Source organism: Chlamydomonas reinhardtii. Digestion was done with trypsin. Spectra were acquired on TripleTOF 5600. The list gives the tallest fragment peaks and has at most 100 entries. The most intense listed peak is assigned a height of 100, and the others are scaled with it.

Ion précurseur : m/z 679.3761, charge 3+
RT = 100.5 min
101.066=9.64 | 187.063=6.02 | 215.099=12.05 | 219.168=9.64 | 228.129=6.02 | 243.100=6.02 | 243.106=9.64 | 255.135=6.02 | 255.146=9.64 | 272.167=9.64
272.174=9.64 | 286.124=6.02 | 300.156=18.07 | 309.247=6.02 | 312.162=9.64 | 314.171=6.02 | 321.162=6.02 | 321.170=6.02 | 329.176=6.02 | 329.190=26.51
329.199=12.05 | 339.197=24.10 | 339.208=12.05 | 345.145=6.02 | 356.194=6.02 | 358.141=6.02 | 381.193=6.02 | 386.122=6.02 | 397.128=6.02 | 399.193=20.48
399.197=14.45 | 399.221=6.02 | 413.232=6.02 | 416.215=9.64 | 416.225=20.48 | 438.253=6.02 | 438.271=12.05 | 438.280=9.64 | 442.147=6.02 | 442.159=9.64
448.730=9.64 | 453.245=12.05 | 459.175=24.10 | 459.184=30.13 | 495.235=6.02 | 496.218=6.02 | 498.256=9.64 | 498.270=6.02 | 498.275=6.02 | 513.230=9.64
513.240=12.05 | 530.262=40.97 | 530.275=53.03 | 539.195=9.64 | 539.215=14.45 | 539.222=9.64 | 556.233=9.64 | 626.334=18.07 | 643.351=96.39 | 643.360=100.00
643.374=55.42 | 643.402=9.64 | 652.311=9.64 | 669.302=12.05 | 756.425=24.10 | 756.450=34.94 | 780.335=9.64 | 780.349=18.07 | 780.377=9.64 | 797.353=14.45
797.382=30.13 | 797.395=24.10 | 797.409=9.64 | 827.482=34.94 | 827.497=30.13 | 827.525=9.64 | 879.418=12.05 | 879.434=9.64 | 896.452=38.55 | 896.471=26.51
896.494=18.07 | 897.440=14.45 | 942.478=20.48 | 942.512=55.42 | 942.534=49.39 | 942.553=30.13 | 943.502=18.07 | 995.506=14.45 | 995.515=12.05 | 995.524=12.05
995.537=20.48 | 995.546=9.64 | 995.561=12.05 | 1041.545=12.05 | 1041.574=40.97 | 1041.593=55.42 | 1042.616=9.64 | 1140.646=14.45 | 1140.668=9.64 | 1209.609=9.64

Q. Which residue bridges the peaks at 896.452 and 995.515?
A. Between the peaks lies a gap of 99.063, matching valine (V), for which the residue mass is 99.068.

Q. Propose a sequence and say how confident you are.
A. TDQNPIQVVVDAIINSGPR
Probability: 0.99

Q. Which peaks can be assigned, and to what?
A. 643.35 (y6) | 942.51 (y9) | 530.26 (y5) | 1041.57 (y10) | 896.45 (b8) | 827.48 (y8) | 459.18 (b4) | 797.38 (b7) | 329.19 (y3) | 756.43 (y7) | 416.23 (y4) | 300.16 (int. DAI) | 626.33 (y6-NH3) | 780.35 (b7-NH3) | 399.20 (y4-NH3) | 539.22 (b5-NH3) | 1140.65 (y11) | 438.27 (int. PIQV) | 453.25 (int. QNPI) | 513.24 (y5-NH3) | 879.42 (b8-NH3) | 995.52 (b9) | 255.15 (y2-NH3) | 272.17 (y2) | 312.16 (y3-NH3) | 442.16 (b4-NH3) | 556.23 (b5) | 1209.61 (b11) | 314.17 (int. VVD) | 345.15 (b3) | 399.22 (int. VDAI)

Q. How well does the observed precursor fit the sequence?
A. The theoretical m/z is 679.3639, which gives an error of +18.0 ppm.